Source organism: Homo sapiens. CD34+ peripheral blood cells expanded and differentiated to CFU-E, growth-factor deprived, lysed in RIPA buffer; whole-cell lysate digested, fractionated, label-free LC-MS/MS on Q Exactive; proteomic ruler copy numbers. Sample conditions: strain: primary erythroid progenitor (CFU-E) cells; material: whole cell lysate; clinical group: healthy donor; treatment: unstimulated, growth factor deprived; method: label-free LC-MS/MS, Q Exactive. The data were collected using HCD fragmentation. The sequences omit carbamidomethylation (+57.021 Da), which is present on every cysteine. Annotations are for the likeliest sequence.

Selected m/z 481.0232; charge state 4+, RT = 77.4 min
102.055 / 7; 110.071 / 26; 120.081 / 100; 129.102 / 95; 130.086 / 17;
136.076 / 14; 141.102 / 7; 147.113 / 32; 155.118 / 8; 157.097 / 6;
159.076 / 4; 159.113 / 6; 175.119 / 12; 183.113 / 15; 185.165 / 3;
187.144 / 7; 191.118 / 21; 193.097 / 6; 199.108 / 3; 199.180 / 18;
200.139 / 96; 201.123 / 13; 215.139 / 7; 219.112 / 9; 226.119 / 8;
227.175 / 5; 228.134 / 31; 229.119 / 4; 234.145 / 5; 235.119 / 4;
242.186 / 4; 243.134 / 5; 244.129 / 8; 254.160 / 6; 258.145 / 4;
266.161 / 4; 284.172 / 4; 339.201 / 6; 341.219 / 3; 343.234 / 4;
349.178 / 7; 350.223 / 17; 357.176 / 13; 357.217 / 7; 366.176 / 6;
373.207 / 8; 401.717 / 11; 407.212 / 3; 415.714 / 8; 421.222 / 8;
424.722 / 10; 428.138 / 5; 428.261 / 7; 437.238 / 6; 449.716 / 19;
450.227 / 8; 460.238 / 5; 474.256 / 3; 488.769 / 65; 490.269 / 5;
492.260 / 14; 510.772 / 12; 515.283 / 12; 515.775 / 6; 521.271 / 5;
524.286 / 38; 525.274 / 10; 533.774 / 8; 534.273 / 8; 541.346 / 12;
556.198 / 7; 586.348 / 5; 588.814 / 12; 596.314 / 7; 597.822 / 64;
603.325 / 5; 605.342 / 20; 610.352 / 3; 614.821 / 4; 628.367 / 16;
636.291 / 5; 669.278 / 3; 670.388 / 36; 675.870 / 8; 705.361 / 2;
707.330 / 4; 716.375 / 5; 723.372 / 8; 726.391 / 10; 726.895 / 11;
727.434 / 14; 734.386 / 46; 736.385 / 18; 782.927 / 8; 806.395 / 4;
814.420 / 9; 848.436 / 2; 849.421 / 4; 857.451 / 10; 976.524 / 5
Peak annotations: immonium F 120.081, y1-H2O 129.102, y9^2 488.769, y11^2 597.822, y10^2 524.286, y1 147.113, immonium H 110.071, y3^2 191.118, y1-NH3 130.086, b6 628.367, b7 727.434, a2 201.123, y11-H2O^2 588.814, y10-H2O^2 515.283, y14^2 iso1 726.895, y14^2 726.391, y13^2 675.870, y7 723.372, y4-NH3 421.222, y15^2 782.927, int(PRPSTG) 596.314, b3 357.217, y10-NH3^2 515.775, b3-H2O 339.201, y9 976.524, y17^3 603.325, y2-H2O 266.161, y2 284.172, b2 229.119, int(TGV) 258.145, int(KLT) 343.234, b6-H2O 610.352, y7-H2O 705.361
Top hit: LDKLTGVFAPRPSTGPHK
How sure: almost certain, 99%
Alternative assignments: nothing close
Modified residues: none; Calculated monoisotopic mass: 1920.0581 Da; Precursor mass error: +2.9 ppm; Explained intensity: 48%; Order not fixed by the main ion series: P10-R11, P12-G15